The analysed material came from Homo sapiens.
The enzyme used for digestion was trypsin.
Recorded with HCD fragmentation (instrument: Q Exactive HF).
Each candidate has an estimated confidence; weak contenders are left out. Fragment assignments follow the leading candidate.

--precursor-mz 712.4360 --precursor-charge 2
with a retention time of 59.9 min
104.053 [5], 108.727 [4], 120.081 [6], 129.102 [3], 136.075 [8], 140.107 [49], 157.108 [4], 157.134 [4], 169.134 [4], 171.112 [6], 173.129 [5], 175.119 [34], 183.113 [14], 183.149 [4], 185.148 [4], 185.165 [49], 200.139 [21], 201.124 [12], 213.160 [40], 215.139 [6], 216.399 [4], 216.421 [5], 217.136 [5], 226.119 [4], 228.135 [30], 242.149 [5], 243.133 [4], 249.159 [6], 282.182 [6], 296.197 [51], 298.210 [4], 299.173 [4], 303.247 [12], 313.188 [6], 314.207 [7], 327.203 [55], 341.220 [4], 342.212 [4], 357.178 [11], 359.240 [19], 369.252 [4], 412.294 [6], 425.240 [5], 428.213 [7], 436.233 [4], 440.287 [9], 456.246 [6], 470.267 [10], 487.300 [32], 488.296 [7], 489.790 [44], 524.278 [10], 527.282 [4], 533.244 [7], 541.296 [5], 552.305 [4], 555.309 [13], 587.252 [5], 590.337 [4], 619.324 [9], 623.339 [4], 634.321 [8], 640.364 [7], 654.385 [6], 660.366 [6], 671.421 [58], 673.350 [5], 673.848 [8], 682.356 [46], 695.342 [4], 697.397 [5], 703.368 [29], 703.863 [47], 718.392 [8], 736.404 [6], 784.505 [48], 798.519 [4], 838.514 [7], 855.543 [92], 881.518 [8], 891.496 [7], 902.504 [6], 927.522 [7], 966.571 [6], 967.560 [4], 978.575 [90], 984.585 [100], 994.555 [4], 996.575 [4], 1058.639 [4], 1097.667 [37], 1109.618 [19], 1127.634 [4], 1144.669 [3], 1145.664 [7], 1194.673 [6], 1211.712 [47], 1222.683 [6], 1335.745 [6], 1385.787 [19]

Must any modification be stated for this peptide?
Yes. Reportable: propionylation on K8 and propionylation on K10.

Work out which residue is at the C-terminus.
Arginine [R].

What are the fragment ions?
157.108 → y1-18
175.119 → y1
185.165 → a2
200.139 → int LN-28
213.160 → b2
215.139 → int LE-28
228.135 → int LN
243.133 → int LE
298.210 → int LK[+56.0262]
313.188 → int K[+56.0262]Q
327.203 → b3
341.220 → int LNL
342.212 → y2-17
357.178 → int NLE
359.240 → y2
369.252 → int ALK[+56.0262]
412.294 → a4
428.213 → int NLEA
440.287 → b4
487.300 → y3
552.305 → b5-17
623.339 → b6-17
640.364 → b6
671.421 → y4
784.505 → y5
838.514 → y6-17
855.543 → y6
966.571 → y7-18
967.560 → y7-17
984.585 → y7
1097.667 → y8
1211.712 → y9

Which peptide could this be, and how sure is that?
VLNLEALK[+56.0262]QK[+56.0262]R (confidence 90%)